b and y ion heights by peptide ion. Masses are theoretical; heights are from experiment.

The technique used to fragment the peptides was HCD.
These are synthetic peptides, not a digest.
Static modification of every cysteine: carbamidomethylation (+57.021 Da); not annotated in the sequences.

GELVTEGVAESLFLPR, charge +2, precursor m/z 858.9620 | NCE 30
- 175.119 | 4 [y1]
- 187.071 | 21 [b2]
- 272.172 | 56 [y2]
- 300.155 | 97 [b3]
- 385.256 | 31 [y3]
- 399.224 | 20 [b4]
- 500.271 | 13 [b5]
- 532.324 | 21 [y4]
- 629.314 | 8 [b6]
- 645.408 | 11 [y5]
- 659.854 | 3 [y12++]
- 686.336 | 11 [b7]
- 709.388 | 1 [y13++]
- 732.440 | 30 [y6]
- 785.404 | 8 [b8]
- 856.441 | 4 [b9]
- 861.483 | 36 [y7]
- 932.520 | 100 [y8]
- 985.484 | 3 [b10]
- 1031.588 | 23 [y9]
- 1072.516 | 2 [b11]
- 1088.610 | 91 [y10]
- 1185.600 | 1 [b12]
- 1217.652 | 42 [y11]
- 1318.700 | 96 [y12]
- 1332.668 | 2 [b13]
- 1417.769 | 11 [y13]
- 1445.752 | 1 [b14]
- 1530.853 | 1 [y14]

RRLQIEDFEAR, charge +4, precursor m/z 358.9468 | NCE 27
- 175.119 | 12 [y1]
- 246.156 | 30 [y2]
- 277.680 | 5 [b4++]
- 334.222 | 7 [b5++]
- 375.199 | 22 [y3]
- 398.743 | 14 [b6++]
- 456.257 | 100 [b7++]
- 522.267 | 2 [y4]
- 529.791 | 11 [b8++]

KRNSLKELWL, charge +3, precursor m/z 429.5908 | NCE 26
- 132.102 | 47 [y1]
- 318.181 | 5 [y2]
- 364.232 | 3 [b6++]
- 399.246 | 3 [b3]
- 428.754 | 7 [b7++]
- 485.296 | 34 [b8++]
- 578.335 | 100 [b9++]
- 579.835 | 2 [y9++]
- 599.362 | 6 [b5]
- 688.403 | 3 [y5]
- 727.457 | 4 [b6]
- 856.500 | 4 [b7]
- 969.584 | 2 [b8]

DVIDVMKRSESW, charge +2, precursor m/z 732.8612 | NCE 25
- 205.097 | 25 [y1]
- 215.103 | 54 [b2]
- 292.129 | 23 [y2]
- 328.187 | 17 [b3]
- 443.214 | 44 [b4]
- 462.224 | 3 [y7++]
- 508.204 | 4 [y4]
- 511.758 | 27 [y8++]
- 542.282 | 24 [b5]
- 569.271 | 34 [y9++]
- 587.300 | 44 [b10++]
- 625.814 | 100 [y10++]
- 630.816 | 36 [b11++]
- 664.305 | 26 [y5]
- 673.323 | 5 [b6]
- 675.348 | 45 [y11++]
- 792.400 | 27 [y6]
- 923.440 | 60 [y7]
- 957.519 | 6 [b8]
- 1022.509 | 30 [y8]
- 1137.536 | 58 [y9]
- 1173.593 | 12 [b10]
- 1250.620 | 22 [y10]
- 1260.625 | 8 [b11]

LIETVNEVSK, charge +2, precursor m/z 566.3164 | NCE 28
- 147.113 | 9 [y1]
- 227.175 | 38 [b2]
- 234.145 | 6 [y2]
- 333.213 | 4 [y3]
- 356.218 | 6 [b3]
- 457.266 | 3 [b4]
- 509.774 | 4 [y9++]
- 576.299 | 11 [y5]
- 675.367 | 10 [y6]
- 776.415 | 27 [y7]
- 905.457 | 100 [y8]
- 1018.542 | 6 [y9]